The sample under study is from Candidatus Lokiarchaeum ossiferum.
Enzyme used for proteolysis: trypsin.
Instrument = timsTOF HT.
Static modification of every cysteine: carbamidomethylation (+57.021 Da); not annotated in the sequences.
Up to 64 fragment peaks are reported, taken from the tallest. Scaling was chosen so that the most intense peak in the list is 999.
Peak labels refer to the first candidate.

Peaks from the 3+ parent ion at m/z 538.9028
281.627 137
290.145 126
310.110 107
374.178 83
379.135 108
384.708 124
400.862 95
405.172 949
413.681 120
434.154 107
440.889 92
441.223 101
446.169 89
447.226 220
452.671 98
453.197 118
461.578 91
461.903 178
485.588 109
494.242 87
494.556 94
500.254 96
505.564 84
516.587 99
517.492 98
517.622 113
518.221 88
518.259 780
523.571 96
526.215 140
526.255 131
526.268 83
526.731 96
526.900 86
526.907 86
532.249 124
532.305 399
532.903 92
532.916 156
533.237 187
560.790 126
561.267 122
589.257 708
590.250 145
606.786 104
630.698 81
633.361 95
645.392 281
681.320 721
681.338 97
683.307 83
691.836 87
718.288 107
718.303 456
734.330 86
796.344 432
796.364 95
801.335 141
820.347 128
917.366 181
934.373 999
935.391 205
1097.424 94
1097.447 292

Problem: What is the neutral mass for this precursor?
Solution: Neutral mass = 3 × (m/z − 1.00728) = 1613.687 Da.

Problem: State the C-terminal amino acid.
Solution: Arginine [R].

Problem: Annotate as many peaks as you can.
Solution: 934.373 = b8; 405.172 = y3; 518.259 = y4; 681.320 = y5; 589.257 = b5; 718.303 = b6; 796.344 = y6; 1097.447 = b9; 917.366 = b8-NH3; 801.335 = b7-H2O; 290.145 = y2; 500.254 = y4-H2O; 532.903 = precursor-H2O+++

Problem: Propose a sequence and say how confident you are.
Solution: {"DRTSEETDYIDDR": "99%"}

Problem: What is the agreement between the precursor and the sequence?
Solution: Error +3.7 ppm vs. calculated m/z 538.9008.

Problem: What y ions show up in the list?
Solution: y2, y3, y4, y5 and y6.

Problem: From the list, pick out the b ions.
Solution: b5, b6, b8 and b9.